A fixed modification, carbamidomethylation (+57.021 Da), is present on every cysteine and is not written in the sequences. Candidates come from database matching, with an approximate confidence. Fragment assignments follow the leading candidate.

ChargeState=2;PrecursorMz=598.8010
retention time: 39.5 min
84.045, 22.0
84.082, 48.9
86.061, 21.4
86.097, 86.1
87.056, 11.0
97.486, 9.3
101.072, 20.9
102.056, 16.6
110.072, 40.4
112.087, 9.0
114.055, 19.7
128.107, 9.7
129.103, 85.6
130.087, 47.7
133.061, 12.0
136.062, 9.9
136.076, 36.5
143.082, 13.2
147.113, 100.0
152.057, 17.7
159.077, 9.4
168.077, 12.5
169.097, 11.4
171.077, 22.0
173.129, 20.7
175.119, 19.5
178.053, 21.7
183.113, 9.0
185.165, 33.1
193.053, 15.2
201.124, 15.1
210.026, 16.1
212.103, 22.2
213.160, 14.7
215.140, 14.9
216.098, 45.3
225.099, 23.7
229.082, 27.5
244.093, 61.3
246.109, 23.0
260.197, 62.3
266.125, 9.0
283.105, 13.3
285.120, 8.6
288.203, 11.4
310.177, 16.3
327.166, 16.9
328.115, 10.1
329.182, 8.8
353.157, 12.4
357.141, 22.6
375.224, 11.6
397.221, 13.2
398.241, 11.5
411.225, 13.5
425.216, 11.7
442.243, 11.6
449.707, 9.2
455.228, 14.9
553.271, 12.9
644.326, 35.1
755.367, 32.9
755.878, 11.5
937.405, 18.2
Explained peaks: y1 = 147.113, y2 = 260.197, y3 = 375.224, y6 = 644.326, y8²⁺ = 455.228, b2 = 201.124, b4 = 425.216, b5 = 553.271, b9 = 937.405, y1-H2O = 129.103, y1-NH3 = 130.087, b2-H2O = 183.113, a2 = 173.129, a4 = 397.221, PDD internal = 328.115, SHQ internal = 353.157, Imm-Q-NH3 = 84.045, Imm-K-NH3 = 84.082, Imm-L/I = 86.097, Imm-Q = 101.072, Imm-H = 110.072
Leading candidate: VTSHQGPDDLK
Match confidence: 99%
PTMs: none | Molecular formula: C50H81N15O19 | Theoretical neutral mass: 1195.5833 Da | Matched intensity: 47% | Bonds covered: 7 of 10 | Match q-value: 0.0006 | Observed mass: 1195.587 Da

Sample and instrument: Proteolytic enzyme: trypsin. The spectra come from Q Exactive, and fragmentation was by HCD.